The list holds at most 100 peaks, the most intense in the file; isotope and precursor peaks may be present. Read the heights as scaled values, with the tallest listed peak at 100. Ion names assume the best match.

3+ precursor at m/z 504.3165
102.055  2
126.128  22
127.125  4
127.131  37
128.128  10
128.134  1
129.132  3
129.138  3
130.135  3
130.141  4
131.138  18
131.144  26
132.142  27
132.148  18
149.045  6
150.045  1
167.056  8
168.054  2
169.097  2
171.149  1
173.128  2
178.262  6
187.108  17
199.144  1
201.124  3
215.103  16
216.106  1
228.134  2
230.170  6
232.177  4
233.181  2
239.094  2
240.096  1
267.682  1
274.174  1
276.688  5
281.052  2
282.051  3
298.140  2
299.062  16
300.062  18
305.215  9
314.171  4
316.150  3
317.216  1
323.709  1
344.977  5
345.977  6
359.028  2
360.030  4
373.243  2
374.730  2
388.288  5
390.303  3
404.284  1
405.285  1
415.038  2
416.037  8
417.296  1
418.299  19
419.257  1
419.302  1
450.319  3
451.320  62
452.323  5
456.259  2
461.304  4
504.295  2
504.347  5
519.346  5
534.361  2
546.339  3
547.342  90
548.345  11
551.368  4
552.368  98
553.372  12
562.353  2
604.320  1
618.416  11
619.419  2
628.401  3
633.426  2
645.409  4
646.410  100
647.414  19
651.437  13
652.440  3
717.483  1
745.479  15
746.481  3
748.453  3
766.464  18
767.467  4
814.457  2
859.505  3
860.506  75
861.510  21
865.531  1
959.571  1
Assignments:
* 451.32 = y1 +K(tmtpro)
* 552.37 = y2 +T
* 276.69 = y2++
* 651.44 = y3 +V
* 766.46 = y4 +D
* 865.53 = y5 +V
* 418.30 = b1 +(tmtpro)-L
* 547.34 = b2 +E
* 646.41 = b3 +V
* 745.48 = b4 +V
* 860.51 = b5 +D
* 959.57 = b6 +V
* 534.36 = y2-H2O
* 267.68 = y2-H2O++
* 633.43 = y3-H2O
* 317.22 = y3-H2O++
* 748.45 = y4-H2O
* 374.73 = y4-H2O++
* 628.40 = b3-H2O
* 390.30 = a1
* 519.35 = a2
* 618.42 = a3
* 717.48 = a4
* 171.15 = int. VV-CO
* 173.13 = int. VT-CO
* 187.11 = int. VD-CO
* 199.14 = int. VV
* 201.12 = int. VT
* 215.10 = int. VD
* 298.14 = int. DVT-H2O
* 314.17 = int. VVD
* 316.15 = int. DVT
* 102.06 = E immonium
* 305.22 = intact tag
* 126.13 = reporter ion
* 127.13 = reporter ion
* 127.13 = reporter ion
* 128.13 = reporter ion
* 128.13 = reporter ion
* 129.13 = reporter ion
* 129.14 = reporter ion
* 130.14 = reporter ion
* 130.14 = reporter ion
* 131.14 = reporter ion
* 131.14 = reporter ion
* 132.14 = reporter ion
* 132.15 = reporter ion
* 216.11 = int. VD M+1
* 419.30 = b1 M+1
* 452.32 = y1 M+1
* 548.35 = b2 M+1
* 553.37 = y2 M+1
* 619.42 = a3 M+1
* 647.41 = b3 M+1
* 652.44 = y3 M+1
* 746.48 = b4 M+1
* 767.47 = y4 M+1
* 861.51 = b5 M+1
Proposed peptide: (tmtpro)-LEVVDVTK(tmtpro)
Confidence in the match: high
Molecular formula: C56[13C]14H121N11[15N]4O20; Mass error: +0.9 ppm; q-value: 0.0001; Species: Mus musculus

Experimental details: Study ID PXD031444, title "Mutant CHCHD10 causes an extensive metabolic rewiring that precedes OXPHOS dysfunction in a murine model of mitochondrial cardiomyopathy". Taxonomy: Mus musculus. The protease used was trypsin. Which instrument and fragmentation? Orbitrap Fusion Lumos and HCD.